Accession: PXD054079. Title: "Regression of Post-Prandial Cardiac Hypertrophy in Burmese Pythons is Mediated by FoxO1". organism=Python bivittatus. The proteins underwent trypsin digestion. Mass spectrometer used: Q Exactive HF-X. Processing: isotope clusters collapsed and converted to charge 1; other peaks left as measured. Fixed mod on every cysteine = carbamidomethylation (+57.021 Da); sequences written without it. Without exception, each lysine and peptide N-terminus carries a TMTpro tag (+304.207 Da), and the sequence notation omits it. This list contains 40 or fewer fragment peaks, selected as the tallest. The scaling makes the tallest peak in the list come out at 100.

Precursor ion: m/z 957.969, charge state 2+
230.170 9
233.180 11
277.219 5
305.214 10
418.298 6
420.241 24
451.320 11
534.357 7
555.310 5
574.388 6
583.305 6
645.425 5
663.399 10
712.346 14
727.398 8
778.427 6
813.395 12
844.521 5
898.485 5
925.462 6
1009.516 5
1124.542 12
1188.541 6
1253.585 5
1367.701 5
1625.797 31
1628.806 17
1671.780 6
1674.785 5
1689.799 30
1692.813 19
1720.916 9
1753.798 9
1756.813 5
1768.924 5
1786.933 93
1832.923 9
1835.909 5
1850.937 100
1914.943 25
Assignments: 305.214 -> cleaved tag; 420.241 -> b1; 451.320 -> y1; 534.357 -> y2-CH4SO; 555.310 -> a2; 583.305 -> b2; 663.399 -> y3-CH4SO; 712.346 -> b3; 727.398 -> y3; 778.427 -> y4-CH4SO; 813.395 -> b4; 925.462 -> y5-CH4SO; 1009.516 -> b6-CH4SO; 1124.542 -> b7-CH4SO; 1188.541 -> b7; 1253.585 -> b8-CH4SO; 1914.943 -> parent
Match: DYETLM(+15.99)DEM(+15.99)K (confident)
Molecular formula: C69[13C]14H133N13[15N]4O29S2
Calculated mass: 1913.9248 Da
Protein match: MICOS complex subunit (APOOL, A0A9F2R287)